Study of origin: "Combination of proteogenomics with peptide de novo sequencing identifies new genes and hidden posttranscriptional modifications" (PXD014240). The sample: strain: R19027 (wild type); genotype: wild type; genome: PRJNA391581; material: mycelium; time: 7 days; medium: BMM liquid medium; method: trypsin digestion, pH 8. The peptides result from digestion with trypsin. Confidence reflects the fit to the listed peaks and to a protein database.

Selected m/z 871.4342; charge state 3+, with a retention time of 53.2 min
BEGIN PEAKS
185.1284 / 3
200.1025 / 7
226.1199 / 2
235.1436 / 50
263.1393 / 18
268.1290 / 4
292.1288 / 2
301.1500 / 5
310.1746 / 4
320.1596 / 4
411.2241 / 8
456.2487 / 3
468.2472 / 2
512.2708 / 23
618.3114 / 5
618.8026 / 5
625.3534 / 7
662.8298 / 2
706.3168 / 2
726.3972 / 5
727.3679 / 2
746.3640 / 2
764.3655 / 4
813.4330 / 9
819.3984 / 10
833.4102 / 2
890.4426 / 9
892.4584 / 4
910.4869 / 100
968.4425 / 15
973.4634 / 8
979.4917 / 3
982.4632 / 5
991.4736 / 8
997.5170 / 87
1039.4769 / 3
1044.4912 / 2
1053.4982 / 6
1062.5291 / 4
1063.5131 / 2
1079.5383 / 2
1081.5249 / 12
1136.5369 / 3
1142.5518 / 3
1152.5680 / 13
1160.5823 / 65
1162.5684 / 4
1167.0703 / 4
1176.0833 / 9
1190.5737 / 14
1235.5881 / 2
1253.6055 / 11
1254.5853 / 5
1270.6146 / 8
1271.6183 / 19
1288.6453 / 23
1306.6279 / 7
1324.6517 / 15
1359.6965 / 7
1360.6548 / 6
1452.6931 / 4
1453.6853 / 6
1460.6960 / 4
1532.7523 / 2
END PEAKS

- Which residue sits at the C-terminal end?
  Residue: lysine (K).

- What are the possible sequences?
  VYGGSDGKGFIATAQYSPSTITTYK
Conf.: firm, 99%
Other contenders: nothing close

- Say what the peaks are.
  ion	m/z
internal IA	185.1284
internal AQ	200.1025
a2	235.1436
b2	263.1393
internal QY	292.1288
internal DGK	301.1500
y2	310.1746
b3	320.1596
y3	411.2241
y4	512.2708
b13-H2O^2	618.3114
b13-NH3^2	618.8026
y5	625.3534
b14^2	662.8298
y6	726.3972
b8	764.3655
y7	813.4330
y8	910.4869
b10	968.4425
y9	997.5170
b11-H2O	1063.5131
b11	1081.5249
b12	1152.5680
y10	1160.5823
y23-NH3^2	1167.0703
b13-H2O	1235.5881
b13	1253.6055
y11-H2O	1270.6146
y11-NH3	1271.6183
y11	1288.6453
b14-H2O	1306.6279
b14	1324.6517
b15	1452.6931
b15 13C	1453.6853

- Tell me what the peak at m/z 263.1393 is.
  The ion at m/z 263.1393 is b2, corresponding to the first 2 residues (VY), charge 1+.

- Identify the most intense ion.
  Peak at m/z 910.4869, assigned y8: the last 8 residues (PSTITTYK), charge 1+.

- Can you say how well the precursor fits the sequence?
  Theory gives m/z 871.4341; the error is then +0.1 ppm.